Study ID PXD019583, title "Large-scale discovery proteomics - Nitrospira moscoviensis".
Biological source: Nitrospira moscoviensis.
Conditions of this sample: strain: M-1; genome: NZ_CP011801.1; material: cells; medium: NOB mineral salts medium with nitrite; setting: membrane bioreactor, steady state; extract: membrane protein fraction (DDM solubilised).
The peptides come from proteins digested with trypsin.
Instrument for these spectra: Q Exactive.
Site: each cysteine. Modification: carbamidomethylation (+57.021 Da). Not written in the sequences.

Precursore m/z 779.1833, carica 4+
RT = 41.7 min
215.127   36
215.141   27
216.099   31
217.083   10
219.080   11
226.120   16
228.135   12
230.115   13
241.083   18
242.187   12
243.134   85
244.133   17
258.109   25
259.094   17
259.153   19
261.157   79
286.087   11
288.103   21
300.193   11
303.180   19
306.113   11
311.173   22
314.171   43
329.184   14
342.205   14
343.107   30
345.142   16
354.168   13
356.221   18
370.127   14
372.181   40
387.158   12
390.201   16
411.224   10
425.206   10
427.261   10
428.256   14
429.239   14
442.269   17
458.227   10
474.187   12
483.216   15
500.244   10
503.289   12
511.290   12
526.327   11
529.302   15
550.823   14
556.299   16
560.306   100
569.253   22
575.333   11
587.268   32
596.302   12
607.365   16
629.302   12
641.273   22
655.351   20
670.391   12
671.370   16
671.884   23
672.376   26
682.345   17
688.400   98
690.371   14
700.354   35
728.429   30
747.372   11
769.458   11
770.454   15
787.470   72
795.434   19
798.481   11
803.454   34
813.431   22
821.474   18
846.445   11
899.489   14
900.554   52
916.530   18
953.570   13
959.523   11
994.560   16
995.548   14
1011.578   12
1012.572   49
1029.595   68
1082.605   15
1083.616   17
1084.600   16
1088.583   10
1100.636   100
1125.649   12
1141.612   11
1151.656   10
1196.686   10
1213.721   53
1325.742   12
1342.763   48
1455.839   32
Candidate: LSQEELIKAIESMSVLELAELVKGLENK (99%)
Modifications: none | Elemental formula: C137H237N33O46S | Theoretical neutral mass: 3112.6941 Da | Precursor mass error: +3.2 ppm | Matched intensity: 74% | Bonds covered: 21 of 27 | Source protein: Multifunctional fusion protein (rplJL, A0A0K2G9H7) | Residues: 186-213 | Measured neutral mass: 3112.704 Da | Residues whose order the peaks leave open: L1-Q3, K8-A9, E11-S12, S14-V15, N27-K28
Annotation: 560.306 y5, 1100.636 y10, 688.400 y6, 243.134 int(EL), 261.157 y2, 787.470 y7, 1029.595 y9, 1213.721 y11, 900.554 y8, 1012.572 b9, 1342.763 y12, 314.171 int(AIE), 372.181 int(EEL), 700.354 b6, 1455.839 y13, 587.268 b5, 216.099 int(SQ), 728.429 y13^2+, 215.141 int(EL-CO), 258.109 int(QE), 671.884 y12^2+, 311.173 b3-H2O, 813.431 b7, 569.253 b5-H2O, 288.103 int(SMS-H2O), 795.434 b7-H2O, 241.083 int(EE-H2O), 356.221 int(ELI), 821.474 y15^2+, 1083.616 y10-NH3, 259.094 int(EE), 442.269 y8-NH3^2+, 682.345 b6-H2O, 244.133 y2-NH3, 671.370 b12^2+, 607.365 y11^2+, 390.201 y3, 345.142 int(SQE), 994.560 b9-H2O, 329.184 b3, 995.548 b9-NH3, 342.205 int(VLE), 550.823 y10^2+, 429.239 int(SVLE), 230.115 int(QE-CO), 354.168 int(EEL-H2O), 474.187 int(SQEE), 1011.578 y9-H2O, 242.187 int(IK), 503.289 y4, 1325.742 y12-NH3, 670.391 y6-H2O, 1125.649 b10, 219.080 int(SM), 300.193 int(SVL), 769.458 y7-H2O, 306.113 int(SMS), 458.227 b4, 1196.686 y11-NH3, 217.083 int(ES)